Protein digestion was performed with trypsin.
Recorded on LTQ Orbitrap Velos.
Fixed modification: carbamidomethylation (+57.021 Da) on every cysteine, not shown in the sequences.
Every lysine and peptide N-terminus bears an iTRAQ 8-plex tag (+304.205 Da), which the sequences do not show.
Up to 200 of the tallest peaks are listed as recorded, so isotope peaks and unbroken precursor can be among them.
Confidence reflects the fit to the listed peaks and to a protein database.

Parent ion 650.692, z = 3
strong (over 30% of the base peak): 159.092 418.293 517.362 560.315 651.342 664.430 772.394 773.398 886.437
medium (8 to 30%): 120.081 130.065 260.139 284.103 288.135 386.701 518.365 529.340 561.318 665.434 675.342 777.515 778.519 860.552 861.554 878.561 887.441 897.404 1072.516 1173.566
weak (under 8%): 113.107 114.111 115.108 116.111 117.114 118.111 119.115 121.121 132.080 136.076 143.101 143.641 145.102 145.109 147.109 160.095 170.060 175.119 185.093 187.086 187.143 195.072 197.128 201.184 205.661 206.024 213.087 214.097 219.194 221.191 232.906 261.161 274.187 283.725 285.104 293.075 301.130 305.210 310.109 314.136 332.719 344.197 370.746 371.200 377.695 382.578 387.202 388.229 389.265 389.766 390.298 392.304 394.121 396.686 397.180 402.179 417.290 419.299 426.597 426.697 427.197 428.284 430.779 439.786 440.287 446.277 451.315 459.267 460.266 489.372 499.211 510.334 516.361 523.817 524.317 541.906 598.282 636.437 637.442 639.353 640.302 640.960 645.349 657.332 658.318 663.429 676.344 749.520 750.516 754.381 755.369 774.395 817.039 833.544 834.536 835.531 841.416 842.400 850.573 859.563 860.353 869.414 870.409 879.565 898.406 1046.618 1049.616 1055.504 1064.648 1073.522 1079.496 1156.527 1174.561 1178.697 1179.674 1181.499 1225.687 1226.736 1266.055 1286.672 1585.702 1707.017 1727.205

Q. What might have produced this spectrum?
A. LVFITWNPDTANVR
Certainty: very high

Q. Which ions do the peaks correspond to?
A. 772.394 = y7 | 159.092 = immonium W | 664.430 = b3 | 517.362 = b2 | 560.315 = y5 | 773.398 = y7 isotope | 418.293 = b1 | 886.437 = y8 | 777.515 = b4 | 860.552 = b5-H2O | 878.561 = b5 | 675.342 = y6 | 386.701 = y7^2+ | 665.434 = b3 isotope | 1072.516 = y9 | 887.441 = y8 isotope | 861.554 = b5-H2O isotope | 518.365 = b2 isotope | 561.318 = y5 isotope | 778.519 = b4 isotope | 1173.566 = y10 | 260.139 = internal-TW-CO | 288.135 = internal-TW | 636.437 = a3 | 175.119 = y1 | 879.565 = b5 isotope | 1073.522 = y9 isotope | 160.095 = immonium W isotope | 301.130 = internal-WN | 305.210 = intact tag | 459.267 = y4 | 1174.561 = y10 isotope | 387.202 = y7^2+ isotope | 388.229 = y3 | 869.414 = y8-NH3 | 755.369 = y7-NH3 | 676.344 = y6 isotope | 116.111 = reporter | 121.121 = reporter | 213.087 = internal-PD | 749.520 = a4 | 489.372 = a2 | 113.107 = reporter | 754.381 = y7-H2O | 419.299 = b1 isotope | 115.108 = reporter | 390.298 = a1 | 377.695 = y7-H2O^2+ | 658.318 = y6-NH3 | 118.111 = reporter | 1178.697 = b7 | 1156.527 = y10-NH3 | 117.114 = reporter | 114.111 = reporter | 774.395 = y7 2nd isotope | 314.136 = internal-PDT | 657.332 = y6-H2O | 274.187 = y2 | 261.161 = internal-FI | 598.282 = internal-PDTANV | 185.093 = internal-PD-CO | 402.179 = internal-TWN | 499.211 = internal-PDTAN | 371.200 = y3-NH3 | 1064.648 = b6 | 119.115 = reporter | 637.442 = a3 isotope | 850.573 = a5 | 460.266 = y4 isotope

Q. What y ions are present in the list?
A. y1, y2, y3, y4, y5, y6, y7, y8, y9 and y10.

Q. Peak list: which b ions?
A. b1, b2, b3, b4, b5, b6 and b7.